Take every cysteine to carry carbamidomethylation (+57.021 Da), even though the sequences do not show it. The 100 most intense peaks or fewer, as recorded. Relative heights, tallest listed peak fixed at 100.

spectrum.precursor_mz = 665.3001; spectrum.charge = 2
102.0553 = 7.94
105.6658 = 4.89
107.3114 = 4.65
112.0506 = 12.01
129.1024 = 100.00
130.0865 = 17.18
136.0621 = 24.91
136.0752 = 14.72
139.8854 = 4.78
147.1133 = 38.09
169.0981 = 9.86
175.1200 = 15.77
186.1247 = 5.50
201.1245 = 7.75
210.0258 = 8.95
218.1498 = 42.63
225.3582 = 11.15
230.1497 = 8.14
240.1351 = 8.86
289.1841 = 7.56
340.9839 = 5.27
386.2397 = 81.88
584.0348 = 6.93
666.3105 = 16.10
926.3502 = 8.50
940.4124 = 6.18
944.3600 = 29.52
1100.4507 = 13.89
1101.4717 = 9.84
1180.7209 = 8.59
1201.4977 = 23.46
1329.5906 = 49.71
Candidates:
1) KTCSSCGYPAAK 0.99
Formula: C54H88N16O19S2 | Calculated mass: 1328.5853 Da | Precursor mass error: +0.3 ppm | Intensity explained: 76% | Bond coverage: 7 of 11 | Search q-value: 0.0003 | Protein's organism: Saccharomyces cerevisiae | Precursor neutral mass: 1328.586 Da
Peak assignments: 129.1024 (y_1-H2O); 130.0865 (y_1-NH3); 136.0752 (immonium Y); 147.1133 (y_1); 169.0981 (int. PA); 201.1245 (y_2-NH3); 218.1498 (y_2); 230.1497 (b_2); 240.1351 (int. PAA); 289.1841 (y_3); 386.2397 (y_4); 926.3502 (b_8-H2O); 940.4124 (y_9); 944.3600 (b_8); 1100.4507 (y_10); 1201.4977 (y_11); 1329.5906 (p)

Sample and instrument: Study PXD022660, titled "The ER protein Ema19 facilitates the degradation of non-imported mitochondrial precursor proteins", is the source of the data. Organisms in this study: Chlamydomonas reinhardtii and Saccharomyces cerevisiae. The study asks how the ER membrane protein Ema19 affects the fate of mitochondrial precursor proteins that fail to be imported in yeast. Yeast grown in full glucose medium, glass-bead lysis, GFP-Trap pull-down, on-bead trypsin digest, C18 stage tips; 30 cm C18 column, 90 min gradient, Q Exactive HF, data-dependent top15 HCD. Sample conditions: material: cell lysate; medium: full medium with 2% glucose; extract: GFP-Trap co-immunoprecipitation, on-bead tryptic digest. For digestion, trypsin was used. MS instrument: Q Exactive HF. Multiply charged fragments may be listed at their singly charged m/z, since the data were charge-deconvoluted.